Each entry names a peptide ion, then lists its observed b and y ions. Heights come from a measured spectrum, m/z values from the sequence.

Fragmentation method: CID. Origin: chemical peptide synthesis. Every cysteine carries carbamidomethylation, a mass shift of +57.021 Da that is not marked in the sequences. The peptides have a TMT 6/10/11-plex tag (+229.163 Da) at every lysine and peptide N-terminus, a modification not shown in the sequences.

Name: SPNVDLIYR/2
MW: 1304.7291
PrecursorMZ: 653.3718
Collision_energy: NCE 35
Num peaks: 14
317.202 19 b1
338.182 2 y2
451.266 2 y3
528.298 4 b3
564.350 100 y4
627.366 4 b4
679.377 3 y5
742.393 99 b5
778.446 1 y6
855.477 14 b6
892.489 2 y7
968.561 18 b7
989.541 36 y8
1131.625 10 b8

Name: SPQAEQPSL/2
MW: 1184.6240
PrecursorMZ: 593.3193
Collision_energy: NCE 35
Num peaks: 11
219.134 2 y2
316.187 59 y3
317.202 10 b1
444.245 10 y4
542.314 3 b3
573.288 2 y5
613.351 3 b4
644.325 1 y6
742.393 13 b5
869.436 7 y8
870.452 100 b6

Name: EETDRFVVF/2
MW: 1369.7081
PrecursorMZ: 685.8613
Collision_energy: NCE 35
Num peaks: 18
265.155 5 y2
359.213 13 b1
430.719 33 b5 2+
488.255 17 b2
504.253 20 b6 2+
506.759 1 y8 2+
553.788 83 b7 2+
589.303 64 b3
603.322 100 b8 2+
667.393 72 y5
704.330 77 b4
782.420 4 y6
860.431 4 b5
883.467 21 y7
1007.500 2 b6
1012.510 16 y8
1106.568 11 b7
1205.636 2 b8